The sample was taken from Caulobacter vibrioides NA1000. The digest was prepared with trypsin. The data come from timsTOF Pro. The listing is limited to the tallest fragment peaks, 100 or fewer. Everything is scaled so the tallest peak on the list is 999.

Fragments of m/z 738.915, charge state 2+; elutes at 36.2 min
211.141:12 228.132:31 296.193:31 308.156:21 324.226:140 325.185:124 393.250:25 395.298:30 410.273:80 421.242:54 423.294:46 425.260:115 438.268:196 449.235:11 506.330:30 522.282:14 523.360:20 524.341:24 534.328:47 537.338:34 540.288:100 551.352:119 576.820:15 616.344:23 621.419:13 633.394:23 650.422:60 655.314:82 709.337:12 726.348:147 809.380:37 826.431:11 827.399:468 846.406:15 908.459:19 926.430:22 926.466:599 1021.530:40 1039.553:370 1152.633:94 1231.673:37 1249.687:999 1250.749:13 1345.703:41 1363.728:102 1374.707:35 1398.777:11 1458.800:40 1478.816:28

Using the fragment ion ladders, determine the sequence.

Given a precursor m/z of 738.915 and a charge of 2+, the neutral mass equals 1475.815 Da.

y series from the C-terminal end, starting value H2O + H+ (19.018):
y(n) 425.260: +406.242 = an unread stretch
y(n) 540.288: +115.028 = D
y(n) 655.314: +115.026 = D
y(n) 726.348: +71.034 = A
y(n) 827.399: +101.051 = T
y(n) 926.466: +99.067 = V
y(n) 1039.553: +113.087 = L/I
y(n) 1152.633: +113.080 = L/I
y(n) 1249.687: +97.054 = P
y(n) 1363.728: +114.041 = N
Step from the final y ion to the whole peptide (MH+): 113.09 = L/I

b ions, from the N-terminus, starting at a proton (1.007):
b2 228.132: +227.125 = a gap that may be A + R, or L/I + N, or Q + V (this step gives no order)
b3 325.185: +97.053 = P
b4 438.268: +113.083 = L/I
b5 551.352: +113.084 = L/I
b6 650.422: +99.070 = V

Result: LNPLLVTADD[406.242], incomplete where a mass is shown. Leu and Ile weigh the same, so both are written L.

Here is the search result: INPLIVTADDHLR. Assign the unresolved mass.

The gap of 406.242 is HLR, calculated 406.244.
The peptide's calculated mass is 1475.810 Da.

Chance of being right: 0.99
Peak identities: 425.260 -> y3 | 540.288 -> y4 | 655.314 -> y5 | 726.348 -> y6 | 827.399 -> y7 | 926.466 -> y8 | 1039.553 -> y9 | 1152.633 -> y10 | 576.820 -> y10(2+) | 1249.687 -> y11 | 1363.728 -> y12 | 228.132 -> b2 | 325.185 -> b3 | 438.268 -> b4 | 551.352 -> b5 | 650.422 -> b6 | 809.380 -> y7-18 | 908.459 -> y8-18 | 1021.530 -> y9-18 | 1231.673 -> y11-18 | 616.344 -> y11-18(2+) | 308.156 -> b3-17 | 421.242 -> b4-17 | 534.328 -> b5-17 | 633.394 -> b6-17 | 410.273 -> a4 | 523.360 -> a5 | 211.141 -> internal PL | 324.226 -> internal PLI | 423.294 -> internal PLIV | 524.341 -> internal PLIVT